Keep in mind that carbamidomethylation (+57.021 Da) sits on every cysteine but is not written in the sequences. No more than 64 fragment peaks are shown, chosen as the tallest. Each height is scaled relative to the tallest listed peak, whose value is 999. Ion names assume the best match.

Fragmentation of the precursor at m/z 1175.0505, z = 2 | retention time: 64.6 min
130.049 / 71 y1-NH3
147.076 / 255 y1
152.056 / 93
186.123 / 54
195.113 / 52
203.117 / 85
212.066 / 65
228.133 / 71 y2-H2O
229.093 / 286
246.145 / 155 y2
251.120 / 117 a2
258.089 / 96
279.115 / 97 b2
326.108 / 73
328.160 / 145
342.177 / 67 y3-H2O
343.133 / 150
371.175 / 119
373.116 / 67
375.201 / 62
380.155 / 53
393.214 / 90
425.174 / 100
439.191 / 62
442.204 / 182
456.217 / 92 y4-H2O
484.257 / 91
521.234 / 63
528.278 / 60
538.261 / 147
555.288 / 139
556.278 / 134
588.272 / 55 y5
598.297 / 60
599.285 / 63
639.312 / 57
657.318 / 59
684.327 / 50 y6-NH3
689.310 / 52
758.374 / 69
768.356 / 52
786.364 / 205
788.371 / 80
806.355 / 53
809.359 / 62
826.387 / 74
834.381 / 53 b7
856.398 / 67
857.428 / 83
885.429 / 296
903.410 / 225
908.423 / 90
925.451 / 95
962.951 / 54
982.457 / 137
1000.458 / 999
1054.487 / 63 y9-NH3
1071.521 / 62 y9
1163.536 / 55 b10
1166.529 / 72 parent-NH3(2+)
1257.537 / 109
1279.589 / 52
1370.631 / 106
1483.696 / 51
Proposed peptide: FMPPPTYTEVDPCILNNNVQ
Estimated confidence: very likely
Modified residues: only the fixed ones; Chemical formula: C104H157N25O33S2; Calculated monoisotopic mass: 2348.0817 Da; Mass error: +2.0 ppm; Matched intensity: 19%; Bonds covered: 7 of 19; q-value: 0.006; Organism: Homo sapiens

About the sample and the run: The sample derives from Homo sapiens. The sample: material: cancer cell line. Protease used: trypsin. MS/MS on Q Exactive Plus, fragmentation by HCD.